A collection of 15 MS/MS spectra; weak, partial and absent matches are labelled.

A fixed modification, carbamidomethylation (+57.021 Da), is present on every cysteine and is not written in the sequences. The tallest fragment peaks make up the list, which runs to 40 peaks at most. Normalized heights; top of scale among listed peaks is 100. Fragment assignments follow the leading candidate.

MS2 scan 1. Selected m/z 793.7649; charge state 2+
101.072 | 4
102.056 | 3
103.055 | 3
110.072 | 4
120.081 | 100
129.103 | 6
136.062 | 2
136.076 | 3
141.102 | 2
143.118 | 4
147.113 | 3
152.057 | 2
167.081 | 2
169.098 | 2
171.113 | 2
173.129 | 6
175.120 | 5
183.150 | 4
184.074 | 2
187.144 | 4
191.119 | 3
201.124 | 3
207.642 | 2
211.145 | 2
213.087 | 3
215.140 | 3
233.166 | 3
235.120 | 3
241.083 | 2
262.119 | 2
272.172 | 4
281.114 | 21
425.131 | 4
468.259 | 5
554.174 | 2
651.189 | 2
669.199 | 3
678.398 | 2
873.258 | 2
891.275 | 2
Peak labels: 281.114 -> y2, 241.083 -> b2-H2O, 891.275 -> b8-H3PO4, 102.056 -> a1, 143.118 -> internal GL-CO, 171.113 -> internal GL, 262.119 -> internal GFG, 120.081 -> imm F
Putative peptide: EES(ph)DEDM(ox)GFGLFD
Probability: 0.60
Other contenders: none close
Neutral mass: 1585.515 Da

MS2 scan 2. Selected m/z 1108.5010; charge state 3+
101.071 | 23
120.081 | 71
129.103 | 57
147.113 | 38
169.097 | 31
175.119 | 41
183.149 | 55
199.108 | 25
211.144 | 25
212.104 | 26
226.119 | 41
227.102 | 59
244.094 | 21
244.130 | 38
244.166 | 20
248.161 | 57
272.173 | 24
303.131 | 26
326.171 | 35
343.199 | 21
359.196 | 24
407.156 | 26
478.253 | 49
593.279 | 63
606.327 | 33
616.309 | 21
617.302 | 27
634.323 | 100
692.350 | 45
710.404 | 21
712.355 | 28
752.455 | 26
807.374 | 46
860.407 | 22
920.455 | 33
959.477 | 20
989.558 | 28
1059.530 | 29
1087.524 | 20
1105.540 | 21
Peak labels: 147.113 -> y1, 248.161 -> y2, 478.253 -> y4, 593.279 -> y5, 692.350 -> y6, 807.374 -> y7, 920.455 -> y8, 1105.540 -> y10, 244.130 -> b2, 634.323 -> b5, 860.407 -> b7, 959.477 -> b8, 129.103 -> y1-H2O, 359.196 -> y3-H2O, 1087.524 -> y10-H2O, 226.119 -> b2-H2O, 227.102 -> b2-NH3, 616.309 -> b5-H2O, 617.302 -> b5-NH3, 606.327 -> a5, 244.094 -> internal DQ, 326.171 -> internal VPE, 407.156 -> internal DQY, 101.071 -> imm Q, 120.081 -> imm F
Putative peptide: KDQYVPEVS(ph)ALDFTQNSESGQLDVDTETK
Probability: 0.55
Other contenders: KDQYVPEVSALDFTQNSES(ph)GQLDVDTETK, probability 0.15; KDQYVPEVSALDFTQNS(ph)ESGQLDVDTETK, probability 0.10; KDQYVPEVSALDFT(ph)QNSESGQLDVDTETK, probability 0.05
Organism: Neurospora crassa | Neutral mass: 3322.481 Da

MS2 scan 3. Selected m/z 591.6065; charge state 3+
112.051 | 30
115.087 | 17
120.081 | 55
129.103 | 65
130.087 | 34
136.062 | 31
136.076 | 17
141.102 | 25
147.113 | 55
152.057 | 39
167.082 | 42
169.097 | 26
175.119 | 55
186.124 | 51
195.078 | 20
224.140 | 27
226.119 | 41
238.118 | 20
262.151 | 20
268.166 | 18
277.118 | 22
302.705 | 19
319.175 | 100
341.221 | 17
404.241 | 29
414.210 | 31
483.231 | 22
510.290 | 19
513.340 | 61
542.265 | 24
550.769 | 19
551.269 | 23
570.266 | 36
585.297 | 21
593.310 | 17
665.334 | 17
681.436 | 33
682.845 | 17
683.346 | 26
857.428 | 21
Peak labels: 147.113 -> y1, 513.340 -> y5, 681.436 -> y7, 341.221 -> y7++, 414.210 -> b4, 129.103 -> y1-H2O, 130.087 -> y1-NH3, 404.241 -> y9-H3PO4++, 483.231 -> b5-H3PO4, 570.266 -> b6-H3PO4, 683.346 -> b7-H3PO4, 268.166 -> internal PLG
Putative peptide: RGEAS(ph)SISGS(ph)PAPLGVK
Probability: 0.45
Other contenders: RGEASS(ph)ISGS(ph)PAPLGVK, probability 0.30; RGEAS(ph)SIS(ph)GSPAPLGVK, probability 0.10; RGEASSIS(ph)GS(ph)PAPLGVK, probability 0.10
Organism: Neurospora crassa | Neutral mass: 1771.798 Da

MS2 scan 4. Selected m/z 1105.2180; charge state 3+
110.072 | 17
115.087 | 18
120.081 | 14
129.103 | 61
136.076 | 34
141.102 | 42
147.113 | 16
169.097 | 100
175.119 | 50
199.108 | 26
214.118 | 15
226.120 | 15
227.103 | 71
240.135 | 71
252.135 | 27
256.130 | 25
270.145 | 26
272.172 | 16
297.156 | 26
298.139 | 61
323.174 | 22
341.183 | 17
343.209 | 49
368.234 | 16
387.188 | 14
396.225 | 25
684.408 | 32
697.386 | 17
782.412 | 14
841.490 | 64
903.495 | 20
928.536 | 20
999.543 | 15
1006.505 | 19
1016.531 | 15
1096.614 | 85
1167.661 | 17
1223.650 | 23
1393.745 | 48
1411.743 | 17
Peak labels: 147.113 -> y1, 782.412 -> y14++, 214.118 -> b3, 129.103 -> y1-H2O, 115.087 -> a2, 120.081 -> imm F
Putative peptide: AAAAAAAAAAM(ox)NTRFASDTTNSQTTTLPKPFTK
Probability: 0.60
Other contenders: none close
Neutral mass: 3312.632 Da

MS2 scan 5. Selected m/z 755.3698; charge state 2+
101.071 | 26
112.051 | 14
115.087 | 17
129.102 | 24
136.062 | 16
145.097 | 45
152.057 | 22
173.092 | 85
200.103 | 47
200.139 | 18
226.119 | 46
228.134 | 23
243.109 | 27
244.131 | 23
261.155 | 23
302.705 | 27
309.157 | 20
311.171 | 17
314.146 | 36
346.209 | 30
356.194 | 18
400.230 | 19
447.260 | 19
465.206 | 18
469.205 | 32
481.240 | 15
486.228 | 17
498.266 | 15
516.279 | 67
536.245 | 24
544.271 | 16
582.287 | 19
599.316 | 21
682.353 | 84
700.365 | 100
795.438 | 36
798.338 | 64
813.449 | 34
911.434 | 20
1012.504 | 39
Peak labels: 346.209 -> y4, 447.260 -> y5, 798.338 -> y8, 911.434 -> y9, 173.092 -> b2, 244.131 -> b3, 486.228 -> b5, 599.316 -> b6, 129.102 -> y1-H2O, 200.139 -> y2-H2O, 516.279 -> y6-H3PO4, 700.365 -> y8-H3PO4, 813.449 -> y9-H3PO4, 226.119 -> b3-H2O, 469.205 -> b5-NH3, 582.287 -> b6-NH3, 145.097 -> a2, 200.103 -> internal AQ, 228.134 -> internal NI, 243.109 -> internal QN, 314.146 -> internal AQN, 356.194 -> internal QNI, 101.071 -> imm Q
Putative peptide: TAAQNIIPSS(ph)TGAAK
Probability: 0.75
Other contenders: TAAQNIIPS(ph)STGAAK, probability 0.15; TAAQNIIPSST(ph)GAAK, probability 0.05
Organism: Neurospora crassa | Neutral mass: 1508.725 Da

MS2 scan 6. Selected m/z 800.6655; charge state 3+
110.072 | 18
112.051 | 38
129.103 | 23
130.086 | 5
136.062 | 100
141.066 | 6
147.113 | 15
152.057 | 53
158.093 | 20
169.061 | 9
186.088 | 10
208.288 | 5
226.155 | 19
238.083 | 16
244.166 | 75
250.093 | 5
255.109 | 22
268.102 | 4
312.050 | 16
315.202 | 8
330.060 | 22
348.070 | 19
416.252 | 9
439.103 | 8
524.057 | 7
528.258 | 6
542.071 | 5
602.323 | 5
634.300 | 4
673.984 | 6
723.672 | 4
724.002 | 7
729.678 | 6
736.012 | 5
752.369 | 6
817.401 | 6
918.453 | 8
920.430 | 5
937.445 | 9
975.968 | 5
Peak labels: 147.113 -> y1, 244.166 -> y2, 315.202 -> y3, 416.252 -> y4, 602.323 -> y6, 817.401 -> y8, 918.453 -> y9, 528.258 -> y10++, 634.300 -> y12++, 186.088 -> b2, 129.103 -> y1-H2O, 130.086 -> y1-NH3, 226.155 -> y2-H2O, 169.061 -> b2-NH3, 255.109 -> b3-H3PO4, 158.093 -> a2, 110.072 -> imm H
Putative peptide: NAS(ph)TDALRGS(ph)PDHTTNGETAPK
Probability: 0.80
Other contenders: NAST(ph)DALRGS(ph)PDHTTNGETAPK, probability 0.15; NAS(ph)T(ph)DALRGSPDHTTNGETAPK, probability 0.05
Organism: Neurospora crassa | Neutral mass: 2398.975 Da

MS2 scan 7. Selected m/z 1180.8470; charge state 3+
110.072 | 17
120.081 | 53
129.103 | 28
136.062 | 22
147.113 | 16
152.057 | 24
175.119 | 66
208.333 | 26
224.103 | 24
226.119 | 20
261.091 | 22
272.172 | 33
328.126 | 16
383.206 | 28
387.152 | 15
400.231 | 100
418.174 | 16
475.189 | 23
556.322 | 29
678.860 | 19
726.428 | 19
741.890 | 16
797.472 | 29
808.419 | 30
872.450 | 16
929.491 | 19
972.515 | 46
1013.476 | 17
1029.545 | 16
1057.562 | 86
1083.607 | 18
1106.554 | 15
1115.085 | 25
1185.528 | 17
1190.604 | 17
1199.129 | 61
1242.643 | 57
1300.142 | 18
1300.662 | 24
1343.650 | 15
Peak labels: 175.119 -> y1, 400.231 -> y3, 556.322 -> y5, 726.428 -> y7, 797.472 -> y8, 1106.554 -> y21++, 383.206 -> y3-NH3, 1029.545 -> y10-H3PO4, 678.860 -> y13-H3PO4++, 808.419 -> y16-H3PO4++, 872.450 -> y17-H3PO4++, 972.515 -> y19-H3PO4++, 1057.562 -> y21-H3PO4++, 1115.085 -> y22-H3PO4++, 1199.129 -> y24-H3PO4++, 1242.643 -> y25-H3PO4++, 1300.142 -> y26-H3PO4++, 1343.650 -> y27-H3PO4++, 418.174 -> b5-H3PO4, 475.189 -> b6-H3PO4, 226.119 -> internal PQ, 387.152 -> internal PSSD, 120.081 -> imm F
Putative peptide: FS(ph)GGSGPSSDSPADGLSLQSTAGNRYS(ph)AGLGVPQR
Probability: 0.30
Other contenders: FSGGS(ph)GPSSDSPADGLSLQSTAGNRYS(ph)AGLGVPQR, probability 0.30; FSGGSGPS(ph)SDSPADGLSLQSTAGNRYS(ph)AGLGVPQR, probability 0.10; FSGGSGPSS(ph)DSPADGLSLQSTAGNRYS(ph)AGLGVPQR, probability 0.05
Organism: Neurospora crassa | Neutral mass: 3539.519 Da

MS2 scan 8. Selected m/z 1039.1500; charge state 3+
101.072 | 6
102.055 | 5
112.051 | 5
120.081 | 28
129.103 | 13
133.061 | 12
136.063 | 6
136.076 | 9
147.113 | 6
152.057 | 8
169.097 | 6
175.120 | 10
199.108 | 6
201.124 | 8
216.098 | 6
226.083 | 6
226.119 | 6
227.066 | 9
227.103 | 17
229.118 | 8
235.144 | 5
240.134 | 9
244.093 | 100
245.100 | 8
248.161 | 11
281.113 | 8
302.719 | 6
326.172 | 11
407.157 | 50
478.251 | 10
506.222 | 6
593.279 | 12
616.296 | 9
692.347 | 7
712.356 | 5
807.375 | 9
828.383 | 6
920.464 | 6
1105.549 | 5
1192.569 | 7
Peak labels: 147.113 -> y1, 248.161 -> y2, 478.251 -> y4, 593.279 -> y5, 692.347 -> y6, 807.375 -> y7, 920.464 -> y8, 1105.549 -> y10, 1192.569 -> y11, 244.093 -> b2, 407.157 -> b3, 506.222 -> b4, 129.103 -> y1-H2O, 226.083 -> b2-H2O, 227.066 -> b2-NH3, 216.098 -> a2, 199.108 -> internal PE-CO, 201.124 -> internal EV-CO, 227.103 -> internal PE, 229.118 -> internal EV, 326.172 -> internal VPE, 101.072 -> imm Q, 102.055 -> imm E, 120.081 -> imm F, 136.076 -> imm Y
Putative peptide: DQYVPEVSALDFTQNSESGQLDVDTETK
Probability: 0.90
Other contenders: none close
Mass error: +4.1 ppm | Bonds covered: 12 of 27 | Organism: Neurospora crassa | Neutral mass: 3114.428 Da

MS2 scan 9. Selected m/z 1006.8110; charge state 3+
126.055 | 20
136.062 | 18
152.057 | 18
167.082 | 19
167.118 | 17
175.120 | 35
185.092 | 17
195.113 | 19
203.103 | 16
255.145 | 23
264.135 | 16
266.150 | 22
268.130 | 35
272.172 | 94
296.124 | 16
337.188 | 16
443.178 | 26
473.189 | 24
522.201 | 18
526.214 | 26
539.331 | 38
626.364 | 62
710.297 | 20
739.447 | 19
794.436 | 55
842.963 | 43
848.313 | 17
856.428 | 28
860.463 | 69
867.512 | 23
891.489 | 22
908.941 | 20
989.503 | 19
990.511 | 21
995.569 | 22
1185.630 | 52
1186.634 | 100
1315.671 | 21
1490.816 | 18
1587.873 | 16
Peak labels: 175.120 -> y1, 272.172 -> y2, 539.331 -> y5, 626.364 -> y6, 739.447 -> y7, 867.512 -> y8, 995.569 -> y9, 1490.816 -> y14, 1587.873 -> y15, 794.436 -> y15++, 842.963 -> y16++, 891.489 -> y17++, 522.201 -> b5, 255.145 -> y2-NH3, 848.313 -> b8-H3PO4, 167.118 -> internal PP-CO, 195.113 -> internal PP, 266.150 -> internal PPA, 337.188 -> internal PPAA
Putative peptide: ASS(ph)PVQES(ph)PPPPPPPAAQQQQISGPIPR
Probability: 0.70
Other contenders: AS(ph)SPVQES(ph)PPPPPPPAAQQQQISGPIPR, probability 0.15
Organism: Neurospora crassa | Neutral mass: 3017.411 Da

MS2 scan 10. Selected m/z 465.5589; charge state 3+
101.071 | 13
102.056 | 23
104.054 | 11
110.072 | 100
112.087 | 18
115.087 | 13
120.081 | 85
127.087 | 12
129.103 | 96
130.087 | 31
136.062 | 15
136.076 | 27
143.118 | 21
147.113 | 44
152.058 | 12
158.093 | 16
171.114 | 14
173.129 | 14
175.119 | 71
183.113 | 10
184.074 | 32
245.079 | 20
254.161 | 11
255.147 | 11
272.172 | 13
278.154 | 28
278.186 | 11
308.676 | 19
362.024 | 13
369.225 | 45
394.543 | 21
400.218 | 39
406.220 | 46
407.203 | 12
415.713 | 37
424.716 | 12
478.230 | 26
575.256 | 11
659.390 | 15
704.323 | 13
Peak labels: 147.113 -> y1, 278.154 -> y2, 478.230 -> b4, 704.323 -> b6, 129.103 -> y1-H2O, 130.087 -> y1-NH3, 575.256 -> y5-NH3, 101.071 -> imm Q, 102.056 -> imm E, 104.054 -> imm M, 120.081 -> imm F
Putative peptide: KFSDPEVQADMK
Probability: 0.90
Other contenders: none close
Mass error: +0.1 ppm | Bonds covered: 4 of 11 | Organism: Neurospora crassa | Neutral mass: 1393.655 Da

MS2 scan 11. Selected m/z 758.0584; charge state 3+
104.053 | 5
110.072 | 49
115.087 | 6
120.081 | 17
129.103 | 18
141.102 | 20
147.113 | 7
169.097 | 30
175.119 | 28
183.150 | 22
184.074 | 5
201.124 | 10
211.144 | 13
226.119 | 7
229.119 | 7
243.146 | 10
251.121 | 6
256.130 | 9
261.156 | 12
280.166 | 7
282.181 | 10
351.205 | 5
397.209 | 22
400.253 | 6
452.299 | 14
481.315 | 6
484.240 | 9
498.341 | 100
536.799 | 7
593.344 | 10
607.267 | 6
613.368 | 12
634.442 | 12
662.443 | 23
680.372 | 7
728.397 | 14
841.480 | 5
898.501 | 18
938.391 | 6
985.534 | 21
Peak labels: 175.119 -> y1, 498.341 -> y4, 613.368 -> y5, 728.397 -> y6, 841.480 -> y7, 898.501 -> y8, 985.534 -> y9, 243.146 -> b2, 481.315 -> y4-NH3, 226.119 -> b2-NH3, 593.344 -> b6-H3PO4, 680.372 -> b7-H3PO4, 256.130 -> internal ASP, 282.181 -> internal PLA, 397.209 -> internal PALD
Putative peptide: NKS(ph)PLASPALDLSGLDDPLIR
Probability: 0.75
Other contenders: NKSPLAS(ph)PALDLSGLDDPLIR, probability 0.20
Organism: Neurospora crassa | Neutral mass: 2271.153 Da

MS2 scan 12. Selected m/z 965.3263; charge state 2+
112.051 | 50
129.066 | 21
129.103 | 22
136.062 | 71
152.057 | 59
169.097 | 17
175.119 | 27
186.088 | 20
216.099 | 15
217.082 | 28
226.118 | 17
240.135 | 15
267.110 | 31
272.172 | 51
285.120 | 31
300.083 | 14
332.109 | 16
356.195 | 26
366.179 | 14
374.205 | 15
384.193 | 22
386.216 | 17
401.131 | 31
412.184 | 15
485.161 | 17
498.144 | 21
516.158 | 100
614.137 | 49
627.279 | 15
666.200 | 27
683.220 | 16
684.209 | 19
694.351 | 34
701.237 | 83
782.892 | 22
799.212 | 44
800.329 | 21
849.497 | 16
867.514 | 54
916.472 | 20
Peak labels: 129.066 -> b2, 216.099 -> b3, 217.082 -> y2-H3PO4, 332.109 -> y3-H3PO4, 614.137 -> y5-H3PO4, 799.212 -> y7-H3PO4, 285.120 -> b4-H2O, 384.193 -> b5-H2O, 627.279 -> b8-H2O, 356.195 -> internal AVGQ
Putative peptide: AGSSVGDAMSAVGQDS(ph)DS(ph)E
Probability: 0.35
Other contenders: AGSSVGDAMS(ph)AVGQDSDS(ph)E, probability 0.20; AGSS(ph)VGDAMSAVGQDSDS(ph)E, probability 0.20; AGS(ph)SVGDAMSAVGQDSDS(ph)E, probability 0.05
Organism: Neurospora crassa | Neutral mass: 1928.638 Da

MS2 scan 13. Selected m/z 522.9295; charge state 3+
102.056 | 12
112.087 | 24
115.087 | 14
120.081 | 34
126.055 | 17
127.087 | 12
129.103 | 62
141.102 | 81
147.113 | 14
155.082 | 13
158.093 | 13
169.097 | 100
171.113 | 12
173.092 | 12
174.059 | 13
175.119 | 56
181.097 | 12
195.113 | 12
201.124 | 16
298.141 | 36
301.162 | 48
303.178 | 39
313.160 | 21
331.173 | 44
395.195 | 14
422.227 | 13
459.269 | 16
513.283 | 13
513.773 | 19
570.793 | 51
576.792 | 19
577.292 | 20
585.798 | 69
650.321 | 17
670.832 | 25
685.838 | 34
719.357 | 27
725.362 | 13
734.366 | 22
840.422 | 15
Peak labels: 147.113 -> y1, 422.227 -> y4, 577.292 -> y13++, 719.357 -> y17++, 840.422 -> b11, 129.103 -> y1-H2O, 102.056 -> a1, 173.092 -> a2
Putative peptide: EAAAAAAAAAAAAYSSTK
Probability: 0.90
Other contenders: none close
Mass error: -1.2 ppm | Bonds covered: 5 of 17 | Organism: Neurospora crassa | Neutral mass: 1565.767 Da

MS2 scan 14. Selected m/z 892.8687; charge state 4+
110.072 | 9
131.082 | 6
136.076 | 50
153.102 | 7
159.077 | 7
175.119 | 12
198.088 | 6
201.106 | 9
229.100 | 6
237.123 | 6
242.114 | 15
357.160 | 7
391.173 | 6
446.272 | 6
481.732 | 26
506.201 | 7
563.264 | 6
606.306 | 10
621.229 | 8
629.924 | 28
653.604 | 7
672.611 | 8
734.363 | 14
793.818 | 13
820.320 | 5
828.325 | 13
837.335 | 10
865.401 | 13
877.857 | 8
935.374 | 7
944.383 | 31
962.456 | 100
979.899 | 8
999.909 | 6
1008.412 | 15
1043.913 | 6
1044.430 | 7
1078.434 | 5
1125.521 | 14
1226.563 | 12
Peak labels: 175.119 -> y1, 446.272 -> y4, 606.306 -> y5, 734.363 -> y6, 865.401 -> y7, 962.456 -> y8, 481.732 -> y8++, 1125.521 -> y9, 563.264 -> y9++, 1226.563 -> y10, 391.173 -> b4-H3PO4, 506.201 -> b5-H3PO4, 621.229 -> b6-H3PO4, 820.320 -> b8-H3PO4, 793.818 -> b14-H3PO4++, 837.335 -> b15-H3PO4++, 944.383 -> b17-H3PO4++, 979.899 -> b18-H3PO4++, 1008.412 -> b19-H3PO4++, 131.082 -> internal AS-CO, 159.077 -> internal AS, 201.106 -> internal PM-CO, 229.100 -> internal PM, 357.160 -> internal PMQ, 110.072 -> imm H, 136.076 -> imm Y
Putative peptide: (ac)-S(ph)AAHDDAQHEHTFDSVDAGASATYPMQCSALR
Probability: 0.99
Other contenders: none close
Mass error: +0.0 ppm | Bonds covered: 8 of 31 | Organism: Neurospora crassa | Neutral mass: 3567.446 Da

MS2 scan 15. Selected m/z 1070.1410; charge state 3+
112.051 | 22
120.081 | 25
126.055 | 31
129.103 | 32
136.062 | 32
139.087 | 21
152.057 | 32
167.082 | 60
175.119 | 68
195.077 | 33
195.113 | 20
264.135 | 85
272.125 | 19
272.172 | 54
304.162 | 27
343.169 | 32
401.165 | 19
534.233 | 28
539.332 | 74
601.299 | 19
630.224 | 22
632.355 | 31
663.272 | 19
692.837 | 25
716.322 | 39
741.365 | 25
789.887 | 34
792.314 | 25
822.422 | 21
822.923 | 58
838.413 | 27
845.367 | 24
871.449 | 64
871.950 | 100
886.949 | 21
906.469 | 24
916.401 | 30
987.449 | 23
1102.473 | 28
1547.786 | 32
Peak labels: 175.119 -> y1, 304.162 -> y2, 692.837 -> y12++, 741.365 -> y13++, 789.887 -> y14++, 838.413 -> y15++
Putative peptide: EDSTTEDSIPS(ph)PPPPPPPPTDTPLTEEER
Probability: 0.30
Other contenders: EDS(ph)TTEDSIPSPPPPPPPPTDTPLTEEER, probability 0.20; EDSTTEDS(ph)IPSPPPPPPPPTDTPLTEEER, probability 0.15; EDST(ph)TEDSIPSPPPPPPPPTDTPLTEEER, probability 0.10
Neutral mass: 3207.401 Da

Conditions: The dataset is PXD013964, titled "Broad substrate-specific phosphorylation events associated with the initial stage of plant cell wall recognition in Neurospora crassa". The sample comes from Neurospora crassa. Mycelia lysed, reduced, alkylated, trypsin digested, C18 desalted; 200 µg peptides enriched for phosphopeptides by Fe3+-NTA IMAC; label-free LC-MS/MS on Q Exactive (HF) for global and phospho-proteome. Proteolysis was carried out with trypsin.